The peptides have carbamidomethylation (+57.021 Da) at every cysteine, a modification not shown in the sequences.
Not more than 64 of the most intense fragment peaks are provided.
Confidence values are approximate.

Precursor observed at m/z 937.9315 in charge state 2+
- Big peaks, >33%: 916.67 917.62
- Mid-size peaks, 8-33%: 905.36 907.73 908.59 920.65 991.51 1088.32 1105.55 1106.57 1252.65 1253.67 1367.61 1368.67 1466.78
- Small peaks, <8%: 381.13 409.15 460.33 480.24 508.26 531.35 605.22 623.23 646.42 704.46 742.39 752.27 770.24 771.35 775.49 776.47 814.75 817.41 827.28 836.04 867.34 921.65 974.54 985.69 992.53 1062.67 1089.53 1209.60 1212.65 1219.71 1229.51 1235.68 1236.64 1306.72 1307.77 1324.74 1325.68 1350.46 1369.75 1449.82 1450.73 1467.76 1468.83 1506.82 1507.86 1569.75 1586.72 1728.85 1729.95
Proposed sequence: GFGFVDFNSEEDAK[Carbamyl]AAK
Conf.: 90%
Runners-up: none found
Modified residues: carbamylation on K14
Molecular formula: C83H119N21O29
Calculated monoisotopic mass: 1873.8483 Da
Precursor error: +0.1 ppm
Matched intensity: 44%
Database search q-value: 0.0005
Observed mass: 1873.848 Da
Order not fixed by the main ion series: G1-F2, G3-F4, S9-E10
Fragment assignments:
| m/z | ion |
|---|---|
| 381.13 | a4 |
| 409.15 | b4 |
| 460.33 | y4 |
| 480.24 | a5 |
| 508.26 | b5 |
| 531.35 | y5 |
| 605.22 | b6-H2O |
| 623.23 | b6 |
| 646.42 | y6 |
| 742.39 | a7 |
| 752.27 | b7-H2O |
| 770.24 | b7 |
| 771.35 | b7 13C |
| 775.49 | y7 |
| 776.47 | y7 13C |
| 836.04 | y15(2+) |
| 867.34 | b8-NH3 |
| 974.54 | y9-NH3 |
| 991.51 | y9 |
| 992.53 | y9 13C |
| 1105.55 | y10 |
| 1106.57 | y10 13C |
| 1212.65 | b11-NH3 |
| 1229.51 | b11 |
| 1252.65 | y11 |
| 1253.67 | y11 13C |
| 1367.61 | y12 |
| 1368.67 | y12 13C |
| 1466.78 | y13 |
| 1467.76 | y13 13C |
| 1569.75 | b14-NH3 |
| 1586.72 | b14 |
| 1728.85 | b16 |
| 1729.95 | b16 13C |

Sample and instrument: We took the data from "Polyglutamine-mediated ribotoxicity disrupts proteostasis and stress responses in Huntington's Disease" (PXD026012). Species listed for the study: Homo sapiens and Mus musculus. Conditions of this sample: method: CID, ion trap MS/MS peak list (MaxQuant). Protease: trypsin. The fragment scans are low resolution (about ±0.5 m/z).